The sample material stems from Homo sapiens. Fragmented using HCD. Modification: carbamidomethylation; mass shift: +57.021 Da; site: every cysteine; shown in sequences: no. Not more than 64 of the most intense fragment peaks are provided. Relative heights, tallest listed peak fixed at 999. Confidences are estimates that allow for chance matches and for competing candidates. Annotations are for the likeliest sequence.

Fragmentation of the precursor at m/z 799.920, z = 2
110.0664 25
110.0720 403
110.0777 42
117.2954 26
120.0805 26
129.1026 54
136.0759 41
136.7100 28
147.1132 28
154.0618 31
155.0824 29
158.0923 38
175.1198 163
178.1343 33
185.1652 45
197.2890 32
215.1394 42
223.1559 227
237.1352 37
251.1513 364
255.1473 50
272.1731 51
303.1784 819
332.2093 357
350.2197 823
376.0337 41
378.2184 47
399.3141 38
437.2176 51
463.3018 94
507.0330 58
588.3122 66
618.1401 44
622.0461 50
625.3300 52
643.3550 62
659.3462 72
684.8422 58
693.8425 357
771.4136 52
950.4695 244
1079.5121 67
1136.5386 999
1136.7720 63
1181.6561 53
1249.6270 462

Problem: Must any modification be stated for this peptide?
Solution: Negative.

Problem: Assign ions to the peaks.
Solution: 175.12 is y1; 303.18 is y3; 588.31 is y6; 659.35 is y7; 950.47 is y9; 1079.51 is y10; 1136.54 is y11; 1249.63 is y12; 693.84 is y13++; 350.22 is b3; 463.30 is b4; 158.09 is y1-NH3; 684.84 is y13-H2O++; 332.21 is b3-H2O; 185.17 is a2; 223.16 is internal HL-CO; 237.14 is internal VH; 251.15 is internal HL; 437.22 is internal HLGE; 110.07 is imm H; 136.08 is imm Y

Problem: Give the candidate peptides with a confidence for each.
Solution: LVHLGEYQAAVDGAR - secure

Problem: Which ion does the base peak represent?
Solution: m/z: 1136.5386 | Ion: y11 | Description: the last 11 residues (GEYQAAVDGAR), charge 1+

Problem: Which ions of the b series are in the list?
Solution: b3 and b4.